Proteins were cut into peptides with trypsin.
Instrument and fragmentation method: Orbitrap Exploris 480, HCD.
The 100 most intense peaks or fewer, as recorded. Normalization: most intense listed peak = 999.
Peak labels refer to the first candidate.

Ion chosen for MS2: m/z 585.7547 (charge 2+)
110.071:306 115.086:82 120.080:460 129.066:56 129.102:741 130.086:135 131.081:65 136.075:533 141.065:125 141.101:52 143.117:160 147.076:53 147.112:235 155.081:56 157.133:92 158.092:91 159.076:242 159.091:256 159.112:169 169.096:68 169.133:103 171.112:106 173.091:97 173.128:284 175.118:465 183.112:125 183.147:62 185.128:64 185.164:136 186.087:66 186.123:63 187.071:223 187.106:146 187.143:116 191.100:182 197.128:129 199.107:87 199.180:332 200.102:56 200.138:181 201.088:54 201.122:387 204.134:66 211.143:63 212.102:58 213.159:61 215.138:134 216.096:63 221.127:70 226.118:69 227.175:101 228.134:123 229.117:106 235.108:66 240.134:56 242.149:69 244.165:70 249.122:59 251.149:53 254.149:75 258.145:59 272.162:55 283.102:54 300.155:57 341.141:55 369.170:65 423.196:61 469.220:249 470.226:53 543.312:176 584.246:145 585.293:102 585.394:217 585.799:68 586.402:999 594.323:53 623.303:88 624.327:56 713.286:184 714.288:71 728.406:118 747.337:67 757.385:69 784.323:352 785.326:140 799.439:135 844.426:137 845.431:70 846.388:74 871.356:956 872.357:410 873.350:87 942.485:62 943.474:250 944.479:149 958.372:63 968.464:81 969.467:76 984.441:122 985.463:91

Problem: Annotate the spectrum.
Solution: imm(Y) at 136.075; y1-17 at 158.092; a2 at 159.076; y1 at 175.118; b2 at 187.071; a3 at 272.162; b3 at 300.155; b4-18 at 369.170; y3 at 469.220; y3 isotope at 470.226; y5 at 713.286; y5 isotope at 714.288; y6 at 784.323; y6 isotope at 785.326; y7 at 871.356; y7 isotope at 872.357; y8 at 984.441

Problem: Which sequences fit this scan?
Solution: ADISAEDYMR - near certain

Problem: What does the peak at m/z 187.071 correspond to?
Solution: The ion observed at m/z 187.071 is b2. It represents the first 2 residues (AD), charge 1+.

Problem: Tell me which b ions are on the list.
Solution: b2 and b3.